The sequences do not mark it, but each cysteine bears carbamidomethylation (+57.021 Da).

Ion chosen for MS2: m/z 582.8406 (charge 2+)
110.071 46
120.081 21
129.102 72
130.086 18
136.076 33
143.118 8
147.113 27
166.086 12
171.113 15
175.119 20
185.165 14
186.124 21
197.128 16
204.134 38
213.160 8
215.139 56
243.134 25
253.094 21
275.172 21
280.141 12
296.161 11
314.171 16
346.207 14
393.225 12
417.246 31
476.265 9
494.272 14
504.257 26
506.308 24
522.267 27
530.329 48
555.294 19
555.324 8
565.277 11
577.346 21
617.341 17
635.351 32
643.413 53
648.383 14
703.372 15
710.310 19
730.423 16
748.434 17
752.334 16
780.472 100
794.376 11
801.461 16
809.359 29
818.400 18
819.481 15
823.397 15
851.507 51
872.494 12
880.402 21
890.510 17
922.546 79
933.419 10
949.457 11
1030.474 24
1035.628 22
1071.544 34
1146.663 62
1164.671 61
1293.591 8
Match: ELAAHIIAAAGK, 0.99
Modified residues: none | Theoretical neutral mass: 1163.6663 Da | Precursor error: +0.3 ppm | Cleavages seen: 11 of 11 | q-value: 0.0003 | Measured neutral mass: 1163.667 Da | Residues whose order the peaks leave open: none
Explained peaks:
110.071: Imm-H
129.102: y1-H2O
130.086: y1-NH3
147.113: y1
186.124: y2-H2O
204.134: y2
215.139: a2
243.134: b2
275.172: y3
280.141: internal AAH
296.161: b3-H2O
314.171: b3
346.207: y4
393.225: internal LAAH
417.246: y5
494.272: a5
504.257: b5-H2O
522.267: b5
530.329: y6
617.341: b6-H2O
635.351: b6
643.413: y7
730.423: b7-H2O
748.434: b7
780.472: y8
801.461: b8-H2O
851.507: y9
872.494: b9-H2O
890.510: b9
922.546: y10
1035.628: y11
1164.671: p

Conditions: Proteolysis: trypsin. For these measurements the instrument was Orbitrap Exploris 480.